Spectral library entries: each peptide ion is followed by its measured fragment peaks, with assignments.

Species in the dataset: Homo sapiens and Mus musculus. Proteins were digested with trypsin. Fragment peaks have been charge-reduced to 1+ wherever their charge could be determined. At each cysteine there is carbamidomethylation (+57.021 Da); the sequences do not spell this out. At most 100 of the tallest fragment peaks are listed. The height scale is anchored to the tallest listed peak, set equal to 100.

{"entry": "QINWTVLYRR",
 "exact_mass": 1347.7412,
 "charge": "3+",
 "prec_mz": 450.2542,
 "productMz": [101.060,109.065,109.076,115.075,117.065,120.080,123.043,123.080,129.066,129.102,130.064,130.086,132.080,136.075,139.075,143.117,145.060,146.060,147.112,159.091,163.756,169.086,171.100,175.119,185.080,185.163,191.066,195.099,196.143,197.128,199.178,207.112,209.019,212.783,214.154,223.092,227.127,231.148,249.108,262.139,263.121,265.142,267.119,277.104,277.136,279.118,319.179,327.683,353.721,375.222,395.100,445.246,445.436,445.905,448.251,474.289,498.274,570.018,610.845,611.337,612.326,628.812,661.368,666.859,682.349,683.350,807.480,841.440,993.556,1090.572,1107.598,1118.567,1198.661,1314.689,1330.726],
 "RelativeIntensity": [3,2,4,8,3,13,2,9,4,16,8,4,2,12,3,2,7,2,14,30,2,7,3,4,2,3,2,9,7,24,2,2,2,2,11,3,2,2,3,25,4,2,4,3,3,9,2,4,3,28,4,21,2,2,10,24,2,2,7,8,3,2,3,2,3,9,24,6,20,11,88,14,19,13,100],
 "annotation": ["","","","","","","","","","","","","","immonium Y","","","","","","immonium W","","","","y1","","","","","","","","","","","a2","","","","","","","","","","","","","","y5^2+","","","","","","","","","","y9^2+","","","","","","","","y6","","y7","y8-NH3","y8","","","",""]}
Probability correct: 99%